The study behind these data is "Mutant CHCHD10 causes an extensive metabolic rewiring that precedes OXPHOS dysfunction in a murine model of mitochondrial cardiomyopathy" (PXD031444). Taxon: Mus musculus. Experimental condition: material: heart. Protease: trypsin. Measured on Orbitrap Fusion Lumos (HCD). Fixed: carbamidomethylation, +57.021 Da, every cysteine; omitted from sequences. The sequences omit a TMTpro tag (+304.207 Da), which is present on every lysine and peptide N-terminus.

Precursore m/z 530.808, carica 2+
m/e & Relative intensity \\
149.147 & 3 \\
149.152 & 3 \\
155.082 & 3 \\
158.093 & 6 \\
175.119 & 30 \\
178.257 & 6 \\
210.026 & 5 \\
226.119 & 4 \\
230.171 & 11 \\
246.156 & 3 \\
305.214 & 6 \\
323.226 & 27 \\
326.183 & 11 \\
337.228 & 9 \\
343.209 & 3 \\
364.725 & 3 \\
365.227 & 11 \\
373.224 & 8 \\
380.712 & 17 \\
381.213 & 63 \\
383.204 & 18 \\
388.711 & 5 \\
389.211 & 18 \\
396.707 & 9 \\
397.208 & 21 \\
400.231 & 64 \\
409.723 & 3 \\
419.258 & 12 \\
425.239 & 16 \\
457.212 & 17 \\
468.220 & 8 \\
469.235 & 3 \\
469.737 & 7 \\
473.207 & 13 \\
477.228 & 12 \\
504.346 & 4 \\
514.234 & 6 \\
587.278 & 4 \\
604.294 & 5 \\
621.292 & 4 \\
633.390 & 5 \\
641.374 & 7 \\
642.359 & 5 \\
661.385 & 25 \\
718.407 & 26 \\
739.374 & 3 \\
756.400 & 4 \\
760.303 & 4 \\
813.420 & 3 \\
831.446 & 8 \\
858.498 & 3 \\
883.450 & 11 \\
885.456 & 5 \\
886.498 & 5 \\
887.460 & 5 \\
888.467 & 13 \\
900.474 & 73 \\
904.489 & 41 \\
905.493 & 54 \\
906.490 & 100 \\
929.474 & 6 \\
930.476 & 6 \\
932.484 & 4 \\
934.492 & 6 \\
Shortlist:
#1 NLEGPAR (prob. 90%)
Modified residues: only the fixed ones; Calculated mass: 1059.5997 Da; Explained intensity: 28%; Bonds covered: 5 of 6; Precursor neutral mass: 1059.601 Da; Order not fixed by the main ion series: L2-E3
Identified fragments: 400.231 is y4, 175.119 is y1, 718.407 is b4, 661.385 is b3, 397.208 is int LEGP, 383.204 is y4-NH3, 419.258 is b1, 326.183 is y3-NH3, 158.093 is y1-NH3, 305.214 is intact tag, 886.498 is b6, 642.359 is y6, 633.390 is a3, 226.119 is int GPA, 504.346 is a2, 343.209 is y3, 858.498 is a6, 246.156 is y2